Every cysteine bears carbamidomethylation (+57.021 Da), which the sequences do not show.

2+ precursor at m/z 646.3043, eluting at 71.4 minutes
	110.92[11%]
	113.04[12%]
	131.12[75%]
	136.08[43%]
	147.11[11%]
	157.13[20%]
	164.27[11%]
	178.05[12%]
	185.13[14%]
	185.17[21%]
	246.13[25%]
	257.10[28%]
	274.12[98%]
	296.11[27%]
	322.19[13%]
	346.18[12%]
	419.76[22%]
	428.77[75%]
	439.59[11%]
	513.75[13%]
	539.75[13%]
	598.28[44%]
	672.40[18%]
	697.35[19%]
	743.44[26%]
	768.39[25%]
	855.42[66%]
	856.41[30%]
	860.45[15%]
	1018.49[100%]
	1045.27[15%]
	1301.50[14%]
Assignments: y1 at 147.11, y5 at 598.28, y6 at 697.35, y7 at 768.39, y8 at 855.42, y9 at 1018.49, b2 at 274.12, a2 at 246.13, Y immonium at 136.08
Leading candidate: LCYSAVSNYSK [0.99]
Chemical formula: C56H86N14O19S
Precursor error: +2.0 ppm
Matched intensity: 46%
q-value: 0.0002
From protein: Clathrin heavy chain (CHC1, P22137)
Measured neutral mass: 1290.594 Da

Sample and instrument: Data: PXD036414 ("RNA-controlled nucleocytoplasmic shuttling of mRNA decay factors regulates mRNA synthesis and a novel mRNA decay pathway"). The sample was sourced from Saccharomyces cerevisiae. Sample details: treatment: anti-FLAG pull-down (bait Xrn1-FLAG); extract: SDS-PAGE in-gel tryptic digest. Cleaved with trypsin. The instrument in this experiment was Q Exactive; ions were fragmented by HCD.